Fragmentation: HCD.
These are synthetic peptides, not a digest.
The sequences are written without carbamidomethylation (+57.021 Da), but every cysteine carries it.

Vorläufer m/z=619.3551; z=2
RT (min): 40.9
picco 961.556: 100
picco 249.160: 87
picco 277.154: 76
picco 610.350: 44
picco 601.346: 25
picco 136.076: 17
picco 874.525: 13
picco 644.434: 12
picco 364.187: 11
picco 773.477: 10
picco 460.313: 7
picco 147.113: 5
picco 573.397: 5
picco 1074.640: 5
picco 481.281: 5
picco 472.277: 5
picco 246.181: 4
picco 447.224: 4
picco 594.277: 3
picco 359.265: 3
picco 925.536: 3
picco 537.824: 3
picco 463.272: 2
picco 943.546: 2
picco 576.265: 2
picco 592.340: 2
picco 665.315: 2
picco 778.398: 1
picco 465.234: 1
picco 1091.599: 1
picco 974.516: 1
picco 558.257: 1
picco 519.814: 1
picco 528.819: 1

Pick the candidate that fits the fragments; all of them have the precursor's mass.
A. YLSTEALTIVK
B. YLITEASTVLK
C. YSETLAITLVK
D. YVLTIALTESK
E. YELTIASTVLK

Candidate A, YLSTEALTIVK. Compare the matched b and y ions: 19 for A, 10 for B, 12 for C, 4 for D and 7 for E.

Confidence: 99%
Fragment assignments: 136.08 Imm-Y, 147.11 y(1), 246.18 y(2), 249.16 a(2), 277.15 b(2), 359.27 y(3), 364.19 b(3), 447.22 b(4)-H2O, 460.31 y(4), 465.23 b(4), 472.28 y(9)-H2O++, 481.28 y(9)++, 528.82 y(10)-H2O++, 537.82 y(10)++, 573.40 y(5), 576.27 b(5)-H2O, 594.28 b(5), 610.35 p-H2O++, 644.43 y(6), 665.32 b(6), 773.48 y(7), 778.40 b(7), 874.53 y(8), 943.55 y(9)-H2O, 961.56 y(9), 974.52 b(9)-H2O, 1074.64 y(10), 1091.60 b(10)